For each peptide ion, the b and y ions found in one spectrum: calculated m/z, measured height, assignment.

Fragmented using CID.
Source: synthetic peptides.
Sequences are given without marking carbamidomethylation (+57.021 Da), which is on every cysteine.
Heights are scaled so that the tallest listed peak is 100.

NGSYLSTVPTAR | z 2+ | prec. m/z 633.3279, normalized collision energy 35
246.156	1	y2
259.104	3	b3
347.204	1	y3
422.167	5	b4
444.257	100	y4
504.280	1	y9++
535.251	21	b5
543.325	21	y5
547.796	1	y10++
576.306	1	y11++
622.283	8	b6
644.373	25	y6
723.331	6	b7
731.405	64	y7
822.399	27	b8
844.489	37	y8
919.452	1	b9
1007.552	19	y9
1020.500	1	b10
1091.537	2	b11
1094.584	2	y10
1151.605	1	y11

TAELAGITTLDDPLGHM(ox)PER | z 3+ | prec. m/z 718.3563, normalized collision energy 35
302.135	5	b3
304.162	1	y2
343.158	3	y5++
401.214	1	y3
415.219	7	b4
428.211	1	y7++
476.737	4	y8++
486.256	13	b5
534.251	6	y9++
543.277	3	b6
548.250	2	y4
591.764	5	y10++
656.361	12	b7
685.309	4	y5
698.830	16	y12++
742.330	2	y6
749.354	40	y13++
757.409	4	b8
805.896	9	y14++
834.406	100	y15++
855.414	3	y7
858.457	2	b9
869.925	28	y16++
925.454	3	b18++
926.467	29	y17++
952.467	4	y8
971.541	4	b10
990.988	58	y18++
1026.507	2	y19++
1067.494	1	y9
1086.568	1	b11
1182.521	1	y10
1201.595	1	b12
1295.605	1	y11
1298.647	1	b13

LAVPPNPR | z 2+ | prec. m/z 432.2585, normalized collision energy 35
175.119	1	y1
185.128	20	b2
242.137	1	y4++
272.172	1	y2
284.197	38	b3
290.664	100	y5++
340.198	56	y6++
375.716	1	y7++
381.250	1	b4
386.215	1	y3
478.302	1	b5
483.267	4	y4
580.320	93	y5
592.345	1	b6
679.389	10	y6
689.398	1	b7
750.426	1	y7

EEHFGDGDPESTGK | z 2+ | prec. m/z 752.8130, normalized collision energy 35
259.092	1	b2
305.182	3	y3
367.172	1	y7++
392.214	8	y4
396.151	14	b3
444.162	1	b8++
453.196	1	y9++
481.707	1	y10++
521.257	1	y5
543.220	10	b4
555.241	1	y11++
557.210	1	b10++
600.241	7	b5
618.309	100	y6
623.770	74	y12++
651.249	1	b12++
688.292	14	y13++
715.268	15	b6
733.336	3	y7
772.290	2	b7
790.358	28	y8
887.317	53	b8
905.385	6	y9
962.406	50	y10
984.369	1	b9
1109.475	35	y11
1113.412	6	b10
1200.444	1	b11
1246.533	1	y12
1301.492	2	b12
1358.513	2	b13
1375.576	1	y13

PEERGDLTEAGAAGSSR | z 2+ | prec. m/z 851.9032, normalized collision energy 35
262.151	1	y2
349.183	1	y3
356.145	1	b3
403.194	1	y9++
406.204	2	y4
449.717	1	b8++
453.717	1	y10++
477.242	2	y5
510.259	1	y11++
512.246	3	b4
514.238	1	b9++
548.279	2	y6
549.757	1	b10++
569.268	2	b5
578.267	1	b11++
596.284	1	y13++
605.300	5	y7
613.786	1	b12++
649.305	1	b13++
674.334	21	y14++
676.337	20	y8
684.295	25	b6
721.331	2	b15++
738.856	100	y15++
764.847	1	b16++
797.379	2	b7
803.377	1	y16++
805.380	4	y9
898.427	1	b8
906.428	6	y10
1019.512	35	y11
1027.469	12	b9
1098.506	3	b10
1134.539	2	y12
1155.528	1	b11
1191.560	11	y13
1226.565	2	b12
1297.602	3	b13
1347.661	1	y14
1354.623	1	b14
1441.655	1	b15
1476.704	1	y15
1528.687	1	b16